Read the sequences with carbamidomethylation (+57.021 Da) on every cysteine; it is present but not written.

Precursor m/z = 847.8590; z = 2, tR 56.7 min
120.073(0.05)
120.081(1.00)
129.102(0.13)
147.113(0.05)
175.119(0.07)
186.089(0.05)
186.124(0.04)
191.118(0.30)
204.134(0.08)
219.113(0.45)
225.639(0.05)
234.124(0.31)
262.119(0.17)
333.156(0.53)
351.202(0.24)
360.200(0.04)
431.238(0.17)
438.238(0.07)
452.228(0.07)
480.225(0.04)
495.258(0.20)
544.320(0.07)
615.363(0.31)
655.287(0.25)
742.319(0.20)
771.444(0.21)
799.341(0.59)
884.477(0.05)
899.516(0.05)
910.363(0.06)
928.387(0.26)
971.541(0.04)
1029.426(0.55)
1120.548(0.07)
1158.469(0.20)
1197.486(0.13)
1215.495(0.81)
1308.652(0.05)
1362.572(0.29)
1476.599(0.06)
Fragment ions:
147.113 → y1 +K
204.134 → y2 +G
351.202 → y3 +F
438.238 → y4 +S
495.258 → y5 +G
655.287 → y6 +C
742.319 → y7 +S
799.341 → y8 +G
928.387 → y9 +E
1029.426 → y10 +T
1158.469 → y11 +E
1215.495 → y12 +G
1362.572 → y13 +F
1476.599 → y14 +N
219.113 → b2 +FA
333.156 → b3 +N
480.225 → b4 +F
129.102 → y1-H2O
186.124 → y2-H2O
910.363 → y9-H2O
1197.486 → y12-H2O
191.118 → a2
452.228 → a4
186.089 → int AN
234.124 → int NF-CO
262.119 → int NF
120.081 → immonium F
Likeliest peptide: FANFGETEGSCGSFGK
Confidence: very high, 99%
Calculated monoisotopic mass: 1693.7042 Da
Error: -0.5 ppm
Bonds covered: 14 of 15
Source protein: Beta-galactosidase (LOC101260450, A0A3Q7I5X6)
Organism: Solanum lycopersicum
Measured neutral mass: 1693.703 Da
Stretches of unproven order: F1-A2

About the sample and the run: Source organism: Solanum lycopersicum. Recorded for this sample: strain: Micro-Tom; material: stamens from 10 mm floral buds. Enzyme: trypsin. Spectrometer: Q Exactive.